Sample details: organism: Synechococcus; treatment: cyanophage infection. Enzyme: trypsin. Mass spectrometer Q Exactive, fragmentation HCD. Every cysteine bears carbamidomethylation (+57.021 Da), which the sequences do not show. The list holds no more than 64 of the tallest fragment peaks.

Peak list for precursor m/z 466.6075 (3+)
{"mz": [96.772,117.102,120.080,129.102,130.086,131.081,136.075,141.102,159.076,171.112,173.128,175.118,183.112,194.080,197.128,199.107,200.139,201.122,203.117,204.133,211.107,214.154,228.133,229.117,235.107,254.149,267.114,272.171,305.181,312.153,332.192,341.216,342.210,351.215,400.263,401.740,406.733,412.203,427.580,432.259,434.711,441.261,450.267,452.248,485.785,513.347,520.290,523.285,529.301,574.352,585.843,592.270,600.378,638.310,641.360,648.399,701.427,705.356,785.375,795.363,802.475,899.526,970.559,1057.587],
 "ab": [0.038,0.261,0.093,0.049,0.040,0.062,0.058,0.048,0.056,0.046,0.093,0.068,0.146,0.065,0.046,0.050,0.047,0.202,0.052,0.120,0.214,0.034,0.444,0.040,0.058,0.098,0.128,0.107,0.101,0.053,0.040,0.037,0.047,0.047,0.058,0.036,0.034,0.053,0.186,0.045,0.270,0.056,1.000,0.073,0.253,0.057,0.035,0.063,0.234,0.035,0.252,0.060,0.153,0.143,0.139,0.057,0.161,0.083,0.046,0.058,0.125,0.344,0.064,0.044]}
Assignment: VQLSAPTTSLKPR
Confidence in the match: secure
Formula: C61H108N18O19
Precursor error: -2.2 ppm
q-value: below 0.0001
Peak identities: 175.12 -> y1, 272.17 -> y2, 400.26 -> y3, 513.35 -> y4, 600.38 -> y5, 701.43 -> y6, 351.22 -> y6 2+, 802.48 -> y7, 401.74 -> y7 2+, 899.53 -> y8, 450.27 -> y8 2+, 970.56 -> y9, 485.79 -> y9 2+, 1057.59 -> y10, 529.30 -> y10 2+, 585.84 -> y11 2+, 228.13 -> b2, 341.22 -> b3, 342.21 -> y6-H2O 2+, 441.26 -> y8-H2O 2+, 520.29 -> y10-H2O 2+, 641.36 -> y12-NH3 2+, 211.11 -> b2-NH3, 200.14 -> a2, 131.08 -> SA-CO internal, 159.08 -> SA internal, 171.11 -> PT-CO internal, 173.13 -> LS-CO internal, 183.11 -> LS-H2O internal, 199.11 -> PT internal, 201.12 -> LS internal